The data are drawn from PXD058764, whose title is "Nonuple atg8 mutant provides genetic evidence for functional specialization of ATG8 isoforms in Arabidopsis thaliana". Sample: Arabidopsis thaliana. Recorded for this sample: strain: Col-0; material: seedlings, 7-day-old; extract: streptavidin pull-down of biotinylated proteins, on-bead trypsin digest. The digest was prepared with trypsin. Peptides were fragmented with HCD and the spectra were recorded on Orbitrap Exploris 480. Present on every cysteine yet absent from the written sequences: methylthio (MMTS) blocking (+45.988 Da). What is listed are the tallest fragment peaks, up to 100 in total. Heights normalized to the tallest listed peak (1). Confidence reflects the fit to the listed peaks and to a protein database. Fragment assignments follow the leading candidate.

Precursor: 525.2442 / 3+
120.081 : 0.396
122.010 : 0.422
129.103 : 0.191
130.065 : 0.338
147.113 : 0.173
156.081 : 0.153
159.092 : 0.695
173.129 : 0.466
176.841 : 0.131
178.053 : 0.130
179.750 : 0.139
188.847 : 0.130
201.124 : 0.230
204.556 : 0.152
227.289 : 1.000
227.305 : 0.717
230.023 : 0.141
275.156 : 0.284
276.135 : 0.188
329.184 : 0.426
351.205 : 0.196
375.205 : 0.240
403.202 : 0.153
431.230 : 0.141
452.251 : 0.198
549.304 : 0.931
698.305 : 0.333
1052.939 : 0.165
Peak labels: y1 +K at 147.113 | y3 +GF at 351.205 | y4 +T at 452.251 | y5 +P at 549.304 | y5++ at 275.156 | y6 +C at 698.305 | b2 +TV at 201.124 | b3 +Q at 329.184 | y1-H2O at 129.103 | a2 at 173.129 | int(QF) at 276.135 | int(VQF) at 375.205 | int(PTGF) at 403.202 | imm. F at 120.081 | imm. W at 159.092
Likeliest peptide: TVQFVDWCPTGFK
Reliability: 99%
Close rivals: none found
Mods: only the fixed ones
Chemical formula: C73H104N16O19S2
Monoisotopic mass: 1572.7105 Da
Intensity explained: 58%
Cleavages seen: 7 of 12
Precursor neutral mass: 1572.711 Da
Residues whose order the peaks leave open: T1-V2, F4-W7, G11-F12